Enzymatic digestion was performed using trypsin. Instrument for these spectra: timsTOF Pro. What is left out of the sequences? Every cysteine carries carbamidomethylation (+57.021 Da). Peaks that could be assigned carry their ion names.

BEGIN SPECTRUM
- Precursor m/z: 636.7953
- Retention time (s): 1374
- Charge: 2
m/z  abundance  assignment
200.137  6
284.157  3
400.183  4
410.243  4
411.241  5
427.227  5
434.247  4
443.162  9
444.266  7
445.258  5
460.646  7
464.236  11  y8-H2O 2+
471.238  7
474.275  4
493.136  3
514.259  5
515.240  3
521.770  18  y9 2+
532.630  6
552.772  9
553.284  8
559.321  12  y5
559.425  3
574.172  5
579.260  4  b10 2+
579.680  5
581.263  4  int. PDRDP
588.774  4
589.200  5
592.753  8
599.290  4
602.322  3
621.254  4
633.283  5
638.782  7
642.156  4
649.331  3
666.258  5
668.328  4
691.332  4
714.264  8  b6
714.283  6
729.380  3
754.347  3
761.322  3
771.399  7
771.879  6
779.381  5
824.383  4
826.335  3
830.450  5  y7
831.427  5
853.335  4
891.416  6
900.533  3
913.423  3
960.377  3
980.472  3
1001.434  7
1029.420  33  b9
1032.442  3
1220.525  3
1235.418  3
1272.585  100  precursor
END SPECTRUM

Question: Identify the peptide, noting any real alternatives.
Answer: DDPDRDPFAKP, probability 95%

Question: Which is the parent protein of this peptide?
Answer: AraC-family transcriptional regulator (CCNA_01857, A0A0H3CAH0), residues 408 to 418.

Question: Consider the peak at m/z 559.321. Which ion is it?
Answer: The ion y5 accounts for m/z 559.321: the last 5 residues (PFAKP), charge 1+.

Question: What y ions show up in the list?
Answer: y5, y7 and y9.

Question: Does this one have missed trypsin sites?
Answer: Yes: after R5 (1 in all).